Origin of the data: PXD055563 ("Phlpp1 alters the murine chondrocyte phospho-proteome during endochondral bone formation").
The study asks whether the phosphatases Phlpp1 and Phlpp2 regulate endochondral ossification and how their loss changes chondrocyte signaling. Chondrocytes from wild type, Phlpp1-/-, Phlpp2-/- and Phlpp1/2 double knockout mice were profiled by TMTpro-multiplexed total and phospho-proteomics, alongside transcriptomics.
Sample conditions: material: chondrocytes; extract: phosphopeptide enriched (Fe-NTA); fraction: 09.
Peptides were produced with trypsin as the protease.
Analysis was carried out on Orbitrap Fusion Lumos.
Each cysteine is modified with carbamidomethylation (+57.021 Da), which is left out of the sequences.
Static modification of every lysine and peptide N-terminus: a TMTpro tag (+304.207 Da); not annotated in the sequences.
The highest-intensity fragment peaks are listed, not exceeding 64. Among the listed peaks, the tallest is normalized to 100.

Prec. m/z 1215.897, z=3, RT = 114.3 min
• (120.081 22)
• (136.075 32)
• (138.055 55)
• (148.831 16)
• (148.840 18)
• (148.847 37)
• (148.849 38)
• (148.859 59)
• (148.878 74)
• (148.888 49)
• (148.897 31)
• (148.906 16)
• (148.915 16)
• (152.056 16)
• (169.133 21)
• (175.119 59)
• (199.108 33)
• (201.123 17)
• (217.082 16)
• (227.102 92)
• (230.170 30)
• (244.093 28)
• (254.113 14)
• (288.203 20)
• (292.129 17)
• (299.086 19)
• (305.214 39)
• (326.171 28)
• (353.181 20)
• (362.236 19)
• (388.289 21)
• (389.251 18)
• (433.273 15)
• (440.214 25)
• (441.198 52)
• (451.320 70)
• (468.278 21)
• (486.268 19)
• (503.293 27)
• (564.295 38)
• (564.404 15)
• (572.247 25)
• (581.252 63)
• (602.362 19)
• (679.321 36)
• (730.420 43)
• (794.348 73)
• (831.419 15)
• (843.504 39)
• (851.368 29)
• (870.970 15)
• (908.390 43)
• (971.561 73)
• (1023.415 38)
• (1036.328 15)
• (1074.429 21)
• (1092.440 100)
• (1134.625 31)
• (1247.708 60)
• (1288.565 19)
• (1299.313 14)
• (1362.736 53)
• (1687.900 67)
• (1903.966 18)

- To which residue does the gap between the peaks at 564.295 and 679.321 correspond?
  The peaks are 115.026 apart, matching aspartate (D) with residue mass 115.027.

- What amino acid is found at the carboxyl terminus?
  It is arginine (R).

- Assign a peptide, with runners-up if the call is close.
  {"GSDDDGGDS[+79.9663]PVQDIDTPEVDLYQLQVNTLR": 0.98}

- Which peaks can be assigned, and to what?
  m/z 175.119: y1
m/z 288.203: y2
m/z 389.251: y3
m/z 503.293: y4
m/z 602.362: y5
m/z 730.420: y6
m/z 843.504: y7
m/z 971.561: y8
m/z 1134.625: y9
m/z 1247.708: y10
m/z 1362.736: y11
m/z 1687.900: y14
m/z 1903.966: y16
m/z 362.236: b1
m/z 564.295: b3
m/z 679.321: b4
m/z 794.348: b5
m/z 851.368: b6
m/z 908.390: b7
m/z 1023.415: b8
m/z 486.268: y4-NH3
m/z 1092.440: b9-H3PO4
m/z 1288.565: b11-H3PO4
m/z 199.108: int TP
m/z 217.082: int DT
m/z 227.102: int PE
m/z 244.093: int QD
m/z 292.129: int YQ
m/z 326.171: int PEV
m/z 440.214: int PVQD
m/z 441.198: int PEVD
m/z 136.075: imm. Y
m/z 305.214: cleaved tag

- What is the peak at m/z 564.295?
  What appears at m/z 564.295 is b3, namely the first 3 residues (GSD), charge 1+.

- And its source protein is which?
  Histone deacetylase complex subunit SAP30 (Sap30, O88574), residues 130 to 159.

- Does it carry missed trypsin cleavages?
  Zero missed sites.